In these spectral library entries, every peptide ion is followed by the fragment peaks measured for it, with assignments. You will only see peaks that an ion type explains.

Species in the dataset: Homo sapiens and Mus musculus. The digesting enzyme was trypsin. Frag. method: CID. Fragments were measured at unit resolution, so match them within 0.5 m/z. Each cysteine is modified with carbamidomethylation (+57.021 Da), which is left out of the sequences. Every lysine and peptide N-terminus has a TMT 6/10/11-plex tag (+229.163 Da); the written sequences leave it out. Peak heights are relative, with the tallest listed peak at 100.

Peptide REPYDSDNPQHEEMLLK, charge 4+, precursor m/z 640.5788
376.1	19	y1
377.1	4	y1 M+1
445.6	11	b5(2+)
489.2	27	y2
490.2	12	y2 M+1
523.7	10	b11(3+)
546.6	11	b7(2+)
564.8	7	y7(2+)
566.9	45	b12(3+)
602.4	11	y3
603.9	25	b8(2+)
609.9	100	b13(3+)
653.6	60	b14(3+)
691.0	23	b15(3+)
716.6	32	b10(2+)
733.4	7	y4
862.4	9	y5
863.5	5	y5 M+1
ID confidence: secure